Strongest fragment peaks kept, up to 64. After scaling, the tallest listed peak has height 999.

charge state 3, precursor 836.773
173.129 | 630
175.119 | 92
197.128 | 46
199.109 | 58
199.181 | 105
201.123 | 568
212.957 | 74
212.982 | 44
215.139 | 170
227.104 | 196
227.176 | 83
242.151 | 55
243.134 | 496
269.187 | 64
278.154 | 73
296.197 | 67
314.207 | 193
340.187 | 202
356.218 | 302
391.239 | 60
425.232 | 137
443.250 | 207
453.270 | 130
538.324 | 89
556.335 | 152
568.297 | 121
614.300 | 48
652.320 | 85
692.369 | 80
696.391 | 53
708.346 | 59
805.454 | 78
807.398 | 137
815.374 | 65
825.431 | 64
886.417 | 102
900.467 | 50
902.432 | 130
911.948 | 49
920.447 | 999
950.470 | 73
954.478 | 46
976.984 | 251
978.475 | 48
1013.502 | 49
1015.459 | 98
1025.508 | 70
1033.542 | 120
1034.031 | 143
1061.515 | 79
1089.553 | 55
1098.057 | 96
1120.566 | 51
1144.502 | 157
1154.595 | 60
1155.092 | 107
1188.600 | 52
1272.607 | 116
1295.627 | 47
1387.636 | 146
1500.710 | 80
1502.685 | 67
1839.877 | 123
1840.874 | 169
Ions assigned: 278.154 y2; 391.239 y3; 652.320 y5; 815.374 y6; 886.417 y7; 1015.459 y8; 1144.502 y9; 1272.607 y10; 1387.636 y11; 1500.710 y12; 807.398 y13^2+; 1839.877 y15; 920.447 y15^2+; 976.984 y16^2+; 1033.542 y17^2+; 1098.057 y18^2+; 1154.595 y19^2+; 201.123 b2; 314.207 b3; 443.250 b4; 556.335 b5; 911.948 y15-NH3^2+; 1089.553 y18-NH3^2+; 296.197 b3-H2O; 425.232 b4-H2O; 538.324 b5-H2O; 173.129 a2; 199.109 internal-PE-CO; 199.181 internal-LL-CO; 215.139 internal-LE-CO; 227.104 internal-PE; 227.176 internal-LL; 243.134 internal-LE; 340.187 internal-IPE; 356.218 internal-LLE; 453.270 internal-ELIP; 568.297 internal-PELID; 696.391 internal-PELIDK; 1155.092 y19^2+ isotope; 1840.874 y15 isotope
Ranked matches:
1. SLLELIPELIDKEEAYSC[Propionamide]LMK: secure, 99%
Mods: propionamide on C18
Formula: C112H186N24O36S2
Calculated mass: 2507.2903 Da
Share of listed intensity explained: 82%
Bond coverage: 16 of 20
Source protein: Leucine-rich PPR motif-containing protein, mitochondrial (LRPPRC, A0AAA9SR44)
Residues: 1316-1336
Taxon: Bos taurus
Observed mass: 2507.297 Da
Order taken from the database: S1-L2, P7-E8, S17-C18, M20-K21

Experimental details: Biological source: Bos taurus. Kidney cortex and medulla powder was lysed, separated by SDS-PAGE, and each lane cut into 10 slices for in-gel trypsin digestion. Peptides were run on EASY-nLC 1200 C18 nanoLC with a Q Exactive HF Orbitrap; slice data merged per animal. Conditions of this sample: strain: German Holstein; material: kidney cortex and medulla; medium: total mixed ration, 15% crude protein. The enzyme used for digestion was trypsin. Spectrometer: Q Exactive HF.